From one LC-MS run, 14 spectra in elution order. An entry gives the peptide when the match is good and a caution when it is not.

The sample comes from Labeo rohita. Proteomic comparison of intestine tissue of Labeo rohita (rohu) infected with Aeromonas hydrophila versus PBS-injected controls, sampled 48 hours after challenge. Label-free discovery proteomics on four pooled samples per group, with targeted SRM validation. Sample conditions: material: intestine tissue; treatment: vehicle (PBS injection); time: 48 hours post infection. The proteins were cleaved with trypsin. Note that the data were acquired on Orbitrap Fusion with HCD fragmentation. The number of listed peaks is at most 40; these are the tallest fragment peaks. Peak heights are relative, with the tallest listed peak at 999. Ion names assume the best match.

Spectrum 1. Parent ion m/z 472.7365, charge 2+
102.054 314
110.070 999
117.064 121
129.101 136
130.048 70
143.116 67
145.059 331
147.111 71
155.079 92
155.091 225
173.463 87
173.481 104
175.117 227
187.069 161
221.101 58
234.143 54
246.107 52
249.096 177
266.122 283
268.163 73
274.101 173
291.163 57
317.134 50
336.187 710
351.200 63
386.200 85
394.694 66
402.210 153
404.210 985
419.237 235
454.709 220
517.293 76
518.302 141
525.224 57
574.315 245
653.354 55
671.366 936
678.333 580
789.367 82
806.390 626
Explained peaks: y(1) +K (147.111), y(2) +S (234.143), y(3) +G (291.163), y(4) +P[Oxidation] (404.210), y(5) +L (517.293), y(6) +G (574.315), y(7) +P (671.366), y(7)++ (336.187), b(2) +SG (145.059), b(3) +E (274.101), y(1)-H2O (129.101), y(4)-H2O (386.200), y(7)-H2O (653.354), a(2) (117.064), a(3) (246.107), internal PG (155.079), internal GE (187.069), internal PGL (268.163), E immonium (102.054)
Potential peptides:
1. SGEPGLP[Oxidation]GSK (0.90)
Modified residues: oxidation on P7
Matched intensity: 51%

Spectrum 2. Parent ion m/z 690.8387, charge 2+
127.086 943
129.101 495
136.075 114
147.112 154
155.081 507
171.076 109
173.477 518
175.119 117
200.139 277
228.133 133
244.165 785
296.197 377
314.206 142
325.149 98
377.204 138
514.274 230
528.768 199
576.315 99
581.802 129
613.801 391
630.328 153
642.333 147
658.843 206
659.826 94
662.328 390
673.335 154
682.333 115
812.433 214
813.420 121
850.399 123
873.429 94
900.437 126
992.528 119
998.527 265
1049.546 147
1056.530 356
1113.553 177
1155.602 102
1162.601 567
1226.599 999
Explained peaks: y(1) +R (175.119), y(5) (514.274), y(6) +Q (642.333), y(8) +GI (812.433), y(10) +PM[Oxidation] (1056.530), y(10)++ (528.768), y(11) +G (1113.553), y(12) +P[Oxidation] (1226.599), y(12)++ (613.801), y(13)++ +P (662.328), b(2) +GP (155.081), b(4) +P[Oxidation]G (325.149), y(10)-CH4SO (992.528), y(11)-CH4SO (1049.546), y(12)-CH4SO (1162.601), y(12)-CH4SO++ (581.802), y(13)-CH4SO++ (630.328), a(2) (127.086), precursor-CH4SO++ (658.843), precursor-NH3++ (682.333), internal P[Oxidation]G (171.076)
Potential peptides:
1. GPP[Oxidation]GPM[Oxidation]GIQGPQGR (0.55)
2. GPP[Oxidation]GP[Oxidation]MGIQGPQGR (0.20)

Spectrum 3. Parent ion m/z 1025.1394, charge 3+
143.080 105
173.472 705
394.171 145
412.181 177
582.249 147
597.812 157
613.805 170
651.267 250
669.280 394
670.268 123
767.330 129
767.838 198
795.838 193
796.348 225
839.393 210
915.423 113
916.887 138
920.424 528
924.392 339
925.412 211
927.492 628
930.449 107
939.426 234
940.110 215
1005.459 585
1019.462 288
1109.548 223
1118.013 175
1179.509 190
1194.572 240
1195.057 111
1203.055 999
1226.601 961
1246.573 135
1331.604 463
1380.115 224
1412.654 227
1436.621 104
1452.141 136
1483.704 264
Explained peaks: y(10) (927.492), y(13) +P[Oxidation]GE (1226.601), y(13)++ (613.805), y(15) +GE (1412.654), y(16) +A (1483.704), y(18)++ +GH (839.393), y(21)++ +GFQ (1005.459), y(23)++ +PQ (1118.013), y(25)++ +P[Oxidation]G (1203.055), y(26)++ +S (1246.573), y(28)++ +P[Oxidation]G (1331.604), y(29)++ +P (1380.115), y(30)+++ +G (939.426), y(31)++ +S (1452.141), b(5) (412.181), b(7) +P[Oxidation]G (582.249), b(8) +S (669.280), b(17)++ (795.838), b(20)++ +AGE (924.392), b(5)-H2O (394.171), b(8)-H2O (651.267), b(16)-NH3 (1436.621), a(2) (143.080), precursor-NH3+++ (1019.462)
Potential peptides:
1. GP[Oxidation]SGPP[Oxidation]GSP[Oxidation]GPQGFQGHAGEP[Oxidation]GEP[Oxidation]GQAGAVGVR (0.30)
2. GPSGP[Oxidation]P[Oxidation]GSP[Oxidation]GPQGFQGHAGEP[Oxidation]GEP[Oxidation]GQAGAVGVR (0.05)

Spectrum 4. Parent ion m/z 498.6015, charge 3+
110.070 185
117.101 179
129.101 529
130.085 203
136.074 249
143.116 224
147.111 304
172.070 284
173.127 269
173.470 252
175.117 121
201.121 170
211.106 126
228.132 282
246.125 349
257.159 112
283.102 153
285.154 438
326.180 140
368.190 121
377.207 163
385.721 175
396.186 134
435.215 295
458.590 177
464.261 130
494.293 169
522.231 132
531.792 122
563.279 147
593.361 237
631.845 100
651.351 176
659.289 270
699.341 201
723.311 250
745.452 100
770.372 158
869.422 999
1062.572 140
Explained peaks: y(1) +K (147.111), y(4) +C[Carbamidomethyl]TN (522.231), y(5) +H (659.289), y(7) +PI (869.422), y(7)++ (435.215), b(2) +VQ (228.132), b(3) +G (285.154), y(1)-H2O (129.101), y(1)-NH3 (130.085), b(2)-NH3 (211.106), a(3) (257.159), H immonium (110.070)
Potential peptides:
1. VQGNLIPIHC[Carbamidomethyl]TNK (0.99)
Modified residues: carbamidomethylation on C10
Matched intensity: 43%

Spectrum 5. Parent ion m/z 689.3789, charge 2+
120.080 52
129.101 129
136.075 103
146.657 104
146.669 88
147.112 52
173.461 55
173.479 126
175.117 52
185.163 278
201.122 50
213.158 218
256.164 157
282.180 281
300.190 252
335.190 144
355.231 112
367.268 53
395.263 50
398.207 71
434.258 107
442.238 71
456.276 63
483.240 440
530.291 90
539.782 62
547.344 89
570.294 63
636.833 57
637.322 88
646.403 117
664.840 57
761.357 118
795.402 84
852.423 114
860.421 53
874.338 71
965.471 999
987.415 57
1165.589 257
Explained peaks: y(1) +R (175.117), y(4) +P[Oxidation]GP (442.238), y(6) +GA (570.294), y(8) +PQ (795.402), y(8)++ (398.207), y(9) +G (852.423), y(10) +P[Oxidation] (965.471), y(10)++ (483.240), y(11)++ +L (539.782), y(12) +S (1165.589), b(2) +VI (213.158), b(3) +S (300.190), b(3)-H2O (282.180), b(4)-H2O (395.263), a(2) (185.163), internal IS (201.122)
Potential peptides:
1. VISLP[Oxidation]GPQGAP[Oxidation]GPR (0.70)

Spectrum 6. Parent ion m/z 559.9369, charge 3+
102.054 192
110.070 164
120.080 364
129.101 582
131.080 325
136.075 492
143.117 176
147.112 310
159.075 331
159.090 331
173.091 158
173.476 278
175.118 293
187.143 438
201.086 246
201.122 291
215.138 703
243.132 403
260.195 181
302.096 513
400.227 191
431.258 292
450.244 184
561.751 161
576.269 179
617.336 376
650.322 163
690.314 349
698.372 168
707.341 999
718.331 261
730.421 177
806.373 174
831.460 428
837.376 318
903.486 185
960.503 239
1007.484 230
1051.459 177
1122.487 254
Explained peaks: y(1) +R (175.118), y(6) (806.373), y(8) +NM (1051.459), y(9) +A (1122.487), y(9)++ (561.751), y(12)++ +AEI (718.331), b(2) +LE (243.132), a(2) (215.138), E immonium (102.054)
Potential peptides:
1. LEAEIANMKDEM[Carbamidomethyl]AR (0.15)
2. LEAEIANMKDE[Carbamidomethyl]MAR (0.10)
3. LEAEIANMK[Carbamidomethyl]DEMAR (0.05)
4. LEAEIANMKD[Carbamidomethyl]EMAR (0.05)

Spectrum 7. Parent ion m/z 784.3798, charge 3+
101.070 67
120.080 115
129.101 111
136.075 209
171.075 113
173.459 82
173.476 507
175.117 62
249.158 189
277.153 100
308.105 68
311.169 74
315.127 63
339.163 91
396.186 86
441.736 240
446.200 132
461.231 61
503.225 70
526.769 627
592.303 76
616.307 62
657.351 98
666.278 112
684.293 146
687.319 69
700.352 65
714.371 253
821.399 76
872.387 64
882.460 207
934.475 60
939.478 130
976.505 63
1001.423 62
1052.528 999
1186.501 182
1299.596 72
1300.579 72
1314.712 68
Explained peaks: y(5) (461.231), y(7) +PV (657.351), y(8) +G (714.371), y(10) +PA (882.460), y(10)++ (441.736), y(11) +G (939.478), y(12) +P[Oxidation] (1052.528), y(12)++ (526.769), b(3) +GEQ (315.127), b(8) (684.293), b(11) +P[Oxidation]GF (1001.423), b(13) +QG (1186.501), b(14) +L (1299.596), y(1)-H2O (129.101), b(8)-H2O (666.278), internal P[Oxidation]G (171.075), internal GPVG (311.169), internal P[Oxidation]GPA (339.163), internal P[Oxidation]GPAG (396.186), internal P[Oxidation]GFQ (446.200), internal P[Oxidation]GFQGL (616.307), Q immonium (101.070), F immonium (120.080)
Potential peptides:
1. GEQGPSGAP[Oxidation]GFQGLP[Oxidation]GPAGPVGEAGK (0.40)

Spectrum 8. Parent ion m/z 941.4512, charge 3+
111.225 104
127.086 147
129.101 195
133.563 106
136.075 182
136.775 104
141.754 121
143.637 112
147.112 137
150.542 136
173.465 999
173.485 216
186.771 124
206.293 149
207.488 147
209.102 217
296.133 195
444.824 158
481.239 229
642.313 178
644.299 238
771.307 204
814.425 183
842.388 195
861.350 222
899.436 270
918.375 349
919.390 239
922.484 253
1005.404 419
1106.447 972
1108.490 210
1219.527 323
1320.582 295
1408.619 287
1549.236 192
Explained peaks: y(1) +K (147.112), y(5) (481.239), y(6) +Y (644.299), y(8) +GC[Carbamidomethyl] (861.350), y(9) +G (918.375), y(10) +S (1005.404), y(11) +T (1106.447), y(12) +I (1219.527), y(13) +T (1320.582), b(2) +AH (209.102), b(3) +S (296.133), b(10) (899.436), y(1)-H2O (129.101), b(14)-NH3++ (642.313), Y immonium (136.075)
Potential peptides:
1. AHSVYGGGLGGSTRISTITSGGC[Carbamidomethyl]YGGGYK selected as M+2 (0.90)
Modified residues: carbamidomethylation on C23
Matched intensity: 50%

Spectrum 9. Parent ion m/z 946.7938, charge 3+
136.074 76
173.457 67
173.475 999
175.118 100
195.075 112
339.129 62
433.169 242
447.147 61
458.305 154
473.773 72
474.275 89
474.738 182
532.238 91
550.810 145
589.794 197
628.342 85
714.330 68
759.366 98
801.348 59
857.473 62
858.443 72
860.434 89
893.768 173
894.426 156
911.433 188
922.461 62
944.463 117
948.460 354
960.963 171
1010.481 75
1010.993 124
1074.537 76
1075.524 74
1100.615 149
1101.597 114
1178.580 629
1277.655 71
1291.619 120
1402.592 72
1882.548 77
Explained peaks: y(1) +R (175.118), y(4) +LGI (458.305), y(9) (944.463), y(11) +PH (1178.580), y(11)++ (589.794), y(12) +V (1277.655), y(18)++ (911.433), y(19)++ +V (960.963), y(21)++ +QV (1074.537), y(25)++ (1291.619), y(26)+++ +P (893.768), internal PGYD (433.169), internal PGYDV (532.238), Y immonium (136.074)
Potential peptides:
1. ASPGYDVQVVGEDGSVVPHGQEGDLGIR selected as M+1 (0.90)
Modified residues: none
Matched intensity: 40%

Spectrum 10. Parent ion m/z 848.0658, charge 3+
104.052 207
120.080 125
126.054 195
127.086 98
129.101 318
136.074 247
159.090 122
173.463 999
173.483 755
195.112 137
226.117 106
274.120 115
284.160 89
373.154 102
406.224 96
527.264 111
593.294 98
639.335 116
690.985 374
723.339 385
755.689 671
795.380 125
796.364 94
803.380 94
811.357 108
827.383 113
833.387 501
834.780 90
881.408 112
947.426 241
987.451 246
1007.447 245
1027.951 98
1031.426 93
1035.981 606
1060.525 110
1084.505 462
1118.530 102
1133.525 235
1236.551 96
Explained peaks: y(7) (795.380), y(9) +PD (1007.447), y(14)++ (803.380), y(15)++ +R (881.408), y(17)++ +PD (987.451), y(18)++ +P (1035.981), y(19)++ +P (1084.505), y(20)+++ +P (755.689), b(4) (373.154), y(1)-H2O (129.101), M immonium (104.052), F immonium (120.080), W immonium (159.090)
Potential peptides:
1. SGMPPPPDRPPQFEPDGNFSGWK selected as M+2 (0.90)
Modified residues: none
Matched intensity: 37%

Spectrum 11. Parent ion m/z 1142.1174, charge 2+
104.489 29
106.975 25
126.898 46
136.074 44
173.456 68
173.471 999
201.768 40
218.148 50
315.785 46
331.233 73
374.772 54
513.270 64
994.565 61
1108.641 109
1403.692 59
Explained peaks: y(2) +AK (218.148), y(3) +L (331.233), b(5) (513.270), b(10) (994.565)
Potential peptides:
1. RAEGVPTVIAIGSDVDEEILAK selected as M+1 (0.60)

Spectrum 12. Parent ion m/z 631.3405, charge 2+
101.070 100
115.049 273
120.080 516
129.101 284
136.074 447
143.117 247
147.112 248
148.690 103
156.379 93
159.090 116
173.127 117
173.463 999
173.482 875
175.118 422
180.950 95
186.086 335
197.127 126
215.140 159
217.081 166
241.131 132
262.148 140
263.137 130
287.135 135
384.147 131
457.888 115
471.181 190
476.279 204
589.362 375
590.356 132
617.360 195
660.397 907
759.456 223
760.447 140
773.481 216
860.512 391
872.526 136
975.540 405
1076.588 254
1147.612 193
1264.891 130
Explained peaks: y(1) +R (175.118), y(2) +S (262.148), y(4) +TL (476.279), y(5) +L (589.362), y(6) +A (660.397), y(7) +L (773.481), y(8) +S (860.512), y(9) +D (975.540), y(10) +T (1076.588), y(11) +A (1147.612), b(1) +[Carbamyl]-A (115.049), b(2) +A (186.086), b(3) +T (287.135), b(4)-H2O (384.147), b(5)-H2O (471.181), internal TD (217.081)
Potential peptides:
1. [Carbamyl]-AATDSLALTLSR (0.85)
Modified residues: carbamylation on the N-terminus
Matched intensity: 45%

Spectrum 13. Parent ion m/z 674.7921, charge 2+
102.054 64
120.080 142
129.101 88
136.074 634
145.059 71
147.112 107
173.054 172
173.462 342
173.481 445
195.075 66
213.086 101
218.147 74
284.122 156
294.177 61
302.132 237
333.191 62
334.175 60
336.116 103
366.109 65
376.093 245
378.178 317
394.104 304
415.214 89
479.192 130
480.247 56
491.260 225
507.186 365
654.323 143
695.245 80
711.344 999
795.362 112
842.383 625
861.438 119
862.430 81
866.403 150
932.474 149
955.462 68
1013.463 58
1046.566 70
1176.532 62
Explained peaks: y(1) +K (147.112), y(2) +A (218.147), y(3) +C[Carbamidomethyl] (378.178), y(4) +L (491.260), y(5) +Y (654.323), y(6) +G (711.344), y(7) +M (842.383), y(8) +L (955.462), b(3) +C[Pyro-carbamidomethyl]SY (394.104), b(4) +L (507.186), b(6) +MG (695.245), y(1)-H2O (129.101), b(3)-H2O (376.093), a(3) (366.109), a(4) (479.192), internal GYL (334.175), Y immonium (136.074)
Potential peptides:
1. C[Pyro-carbamidomethyl]SYLMGYLC[Carbamidomethyl]AK (0.70)

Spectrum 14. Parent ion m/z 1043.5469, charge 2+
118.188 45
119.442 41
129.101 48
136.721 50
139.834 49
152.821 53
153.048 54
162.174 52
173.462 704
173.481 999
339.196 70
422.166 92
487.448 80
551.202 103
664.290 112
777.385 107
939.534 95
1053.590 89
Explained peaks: no assignments
Potential peptides: unidentified